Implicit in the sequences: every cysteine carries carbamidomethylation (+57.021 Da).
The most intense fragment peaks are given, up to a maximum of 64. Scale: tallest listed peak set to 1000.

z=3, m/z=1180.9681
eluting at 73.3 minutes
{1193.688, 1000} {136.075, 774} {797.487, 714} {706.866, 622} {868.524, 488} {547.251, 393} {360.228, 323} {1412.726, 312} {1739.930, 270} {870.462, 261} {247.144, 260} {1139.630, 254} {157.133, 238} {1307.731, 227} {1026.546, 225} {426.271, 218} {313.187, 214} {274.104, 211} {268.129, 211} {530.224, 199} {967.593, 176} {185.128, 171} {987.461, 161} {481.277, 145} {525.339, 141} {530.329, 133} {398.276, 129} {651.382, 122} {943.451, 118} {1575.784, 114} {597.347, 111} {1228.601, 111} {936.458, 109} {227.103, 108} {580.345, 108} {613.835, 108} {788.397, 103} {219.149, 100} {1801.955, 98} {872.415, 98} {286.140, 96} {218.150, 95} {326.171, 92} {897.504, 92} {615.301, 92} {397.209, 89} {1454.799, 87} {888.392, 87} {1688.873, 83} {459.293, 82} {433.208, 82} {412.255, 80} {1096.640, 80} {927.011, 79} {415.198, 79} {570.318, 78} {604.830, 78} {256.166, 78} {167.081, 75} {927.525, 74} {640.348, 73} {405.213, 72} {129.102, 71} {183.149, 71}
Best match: AIAGIVKDEELSADYIIPSTFNPEVAPAVAAAVAK
P(correct): 99%
Mods: none | Monoisotopic mass: 3539.8763 Da | Explained intensity: 80% | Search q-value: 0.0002
Peak labels:
y2: 218.150
y5: 459.293
y6: 530.329
y9: 797.487
y10: 868.524
y11: 967.593
y12: 1096.640
y13: 1193.688
y13(2+): 597.347
y14: 1307.731
y15: 1454.799
y18: 1739.930
y18(2+): 870.462
y19(2+): 927.011
b2: 185.128
b3: 256.166
b4: 313.187
b5: 426.271
b6: 525.339
b9: 897.504
b10: 1026.546
b11: 1139.630
b11(2+): 570.318
b12(2+): 613.835
b14: 1412.726
b14(2+): 706.866
b15: 1575.784
b15(2+): 788.397
b16: 1688.873
b17: 1801.955
y1-H2O: 129.102
b12-H2O(2+): 604.830
b13-H2O(2+): 640.348
a2: 157.133
a5: 398.276
int(PE): 227.103
int(PST-H2O): 268.129
int(SAD): 274.104
int(PST): 286.140
int(PEV): 326.171
int(PEVA): 397.209
int(PSTF): 433.208
int(PAVAAA): 481.277
int(PSTFN): 547.251
immonium Y: 136.075

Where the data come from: Protein digestion was performed with trypsin. The fragmentation method was HCD, and the measurements were made on Orbitrap Exploris 480.